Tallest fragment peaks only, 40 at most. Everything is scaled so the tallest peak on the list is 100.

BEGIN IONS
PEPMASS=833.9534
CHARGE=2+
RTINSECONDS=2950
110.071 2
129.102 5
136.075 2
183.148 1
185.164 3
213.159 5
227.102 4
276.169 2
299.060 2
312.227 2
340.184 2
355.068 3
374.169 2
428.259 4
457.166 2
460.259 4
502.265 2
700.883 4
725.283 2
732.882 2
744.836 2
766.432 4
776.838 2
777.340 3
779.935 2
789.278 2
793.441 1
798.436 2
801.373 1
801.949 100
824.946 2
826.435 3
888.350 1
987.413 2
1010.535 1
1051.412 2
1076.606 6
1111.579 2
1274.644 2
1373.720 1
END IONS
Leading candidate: IVVYTGDRTVM[Oxidation]GRIA [high]
Mods: oxidation on M11
Elemental formula: C72H123N21O22S
Theoretical neutral mass: 1665.8872 Da
Precursor error: +3.0 ppm
Protein match: Sodium/potassium-transporting ATPase subunit alpha-1 (ATP1A1, P05023)
Organism: Homo sapiens
Neutral mass: 1665.892 Da
Assigned peaks: {"imm Y": 136.08, "a2+": 185.16, "b2+": 213.16, "b3+": 312.23, "y8-CH4SO++": 428.26, "y8++": 460.26, "b13++": 732.88, "prec-CH4SO++": 801.95, "prec-H2O++": 824.95}

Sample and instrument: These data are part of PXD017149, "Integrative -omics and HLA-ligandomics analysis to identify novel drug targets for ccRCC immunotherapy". The sample is from Homo sapiens. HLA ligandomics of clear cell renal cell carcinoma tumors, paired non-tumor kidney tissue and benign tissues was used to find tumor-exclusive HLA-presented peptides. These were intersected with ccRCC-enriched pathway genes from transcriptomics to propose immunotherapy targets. Experimental condition: material: tumor tissue; clinical group: clear cell renal cell carcinoma; extract: HLA class II peptides (Tü39 and L243 immunoprecipitation). Digestion: none; peptides measured without protease treatment. The peptide ions were fragmented by HCD; the mass spectrometer was LTQ Orbitrap.